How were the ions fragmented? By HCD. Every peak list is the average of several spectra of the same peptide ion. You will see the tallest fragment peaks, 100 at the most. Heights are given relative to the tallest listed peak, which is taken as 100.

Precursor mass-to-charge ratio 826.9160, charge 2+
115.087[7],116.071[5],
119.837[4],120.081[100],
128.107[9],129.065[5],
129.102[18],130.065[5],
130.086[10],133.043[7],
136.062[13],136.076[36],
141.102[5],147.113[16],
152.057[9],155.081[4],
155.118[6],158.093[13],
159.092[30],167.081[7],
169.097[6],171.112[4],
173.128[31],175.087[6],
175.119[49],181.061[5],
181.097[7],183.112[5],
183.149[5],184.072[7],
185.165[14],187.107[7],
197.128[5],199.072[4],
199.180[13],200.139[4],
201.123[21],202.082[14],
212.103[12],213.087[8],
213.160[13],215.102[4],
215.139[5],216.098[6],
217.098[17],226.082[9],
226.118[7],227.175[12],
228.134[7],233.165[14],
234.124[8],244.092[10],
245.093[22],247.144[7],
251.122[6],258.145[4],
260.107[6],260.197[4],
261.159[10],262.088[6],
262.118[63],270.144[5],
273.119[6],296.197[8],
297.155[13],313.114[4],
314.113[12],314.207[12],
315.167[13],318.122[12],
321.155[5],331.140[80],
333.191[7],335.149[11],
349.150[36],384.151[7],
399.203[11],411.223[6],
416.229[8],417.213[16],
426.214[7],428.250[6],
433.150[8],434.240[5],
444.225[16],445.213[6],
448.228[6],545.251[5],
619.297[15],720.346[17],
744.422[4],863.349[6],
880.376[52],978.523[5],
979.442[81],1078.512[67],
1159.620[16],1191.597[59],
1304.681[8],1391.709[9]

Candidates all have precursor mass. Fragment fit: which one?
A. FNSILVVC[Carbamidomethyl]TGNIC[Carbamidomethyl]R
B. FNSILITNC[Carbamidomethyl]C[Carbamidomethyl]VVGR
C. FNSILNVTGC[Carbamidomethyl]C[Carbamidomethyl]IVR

The answer is A, FNSILVVC[Carbamidomethyl]TGNIC[Carbamidomethyl]R. The matched b and y ions number 13 for A, 7 for B and 7 for C.

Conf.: 0.99
Identified fragments:
imm(F): 120.08
imm(C(cam)): 133.04
y1-NH3: 158.09
int. SI-CO: 173.13
y1: 175.12
int. SI-H2O: 183.11
int. NS-H2O: 184.07
int. LV-CO: 185.17
int. IL-CO: 199.18
int. NI-CO: 200.14
int. SI: 201.12
int. NS: 202.08
int. LV: 213.16
int. IL: 227.18
int. NI: 228.13
a2: 234.12
b2-NH3: 245.09
int. VC[Carbamidomethyl]: 260.11
int. C[Carbamidomethyl]T: 262.09
b2: 262.12
int. TGN: 273.12
int. SIL-H2O: 296.20
int. NSI-H2O: 297.16
int. SIL: 314.21
int. NSI: 315.17
y2-NH3: 318.12
a3: 321.16
b3-H2O: 331.14
y2: 335.15
b3: 349.15
int. NSIL: 428.25
int. C[Carbamidomethyl]TGN: 433.15
b4-H2O: 444.23
y3: 448.23
y4-NH3: 545.25
y5: 619.30
y6: 720.35
y7-NH3: 863.35
y7: 880.38
y8: 979.44
y9: 1078.51
y10: 1191.60
y11: 1304.68
y12: 1391.71